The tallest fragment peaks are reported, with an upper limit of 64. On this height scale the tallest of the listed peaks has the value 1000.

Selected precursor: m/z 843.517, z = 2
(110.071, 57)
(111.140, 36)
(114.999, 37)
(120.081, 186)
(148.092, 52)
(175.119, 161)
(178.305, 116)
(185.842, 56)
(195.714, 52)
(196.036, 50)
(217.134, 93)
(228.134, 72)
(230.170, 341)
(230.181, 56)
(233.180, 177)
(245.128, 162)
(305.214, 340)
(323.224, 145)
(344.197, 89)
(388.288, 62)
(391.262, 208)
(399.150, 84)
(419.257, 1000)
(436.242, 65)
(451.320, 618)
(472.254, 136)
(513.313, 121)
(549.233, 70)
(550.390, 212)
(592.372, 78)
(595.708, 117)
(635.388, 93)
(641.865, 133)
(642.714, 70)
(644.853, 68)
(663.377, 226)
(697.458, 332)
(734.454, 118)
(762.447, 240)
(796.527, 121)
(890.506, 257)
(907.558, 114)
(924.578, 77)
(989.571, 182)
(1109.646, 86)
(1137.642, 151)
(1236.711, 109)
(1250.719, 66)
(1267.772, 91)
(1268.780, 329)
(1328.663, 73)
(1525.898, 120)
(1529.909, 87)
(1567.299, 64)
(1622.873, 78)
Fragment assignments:
120.081  imm(F)
217.134  PF-CO internal
228.134  VQ internal
245.128  PF internal
305.214  whole tag
344.197  PFV internal
391.262  a1+
419.257  b1+
451.320  y1+
472.254  PFVQ internal
550.390  y2+
635.388  a3+
663.377  b3+
697.458  y3+
734.454  a4+
762.447  b4+
796.527  y4+
890.506  b5+
907.558  y5-NH3+
924.578  y5+
989.571  b6+
1267.772  y8+
First choice: (+304.21)-NPFVQVFVK(+304.21)
Match confidence: 99%
Mods: a TMTpro tag on the N-terminus and a TMTpro tag on K9; Chemical formula: C69[13C]14H130N14[15N]4O18; Calculated mass: 1685.0162 Da; Bonds covered: 7 of 8; From protein: Glucosylceramide transporter ABCA12 (Abca12, E9Q876); Location: 866-874; Protein's organism: Mus musculus; Measured neutral mass: 1685.019 Da

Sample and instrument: Taxon: Mus musculus. Sample details: strain: C57BL/6J; genotype: wild type; mixed in run: ages 6, 15, 24 and 30 months. The peptides come from proteins digested with trypsin. Spectra from Orbitrap Fusion Lumos.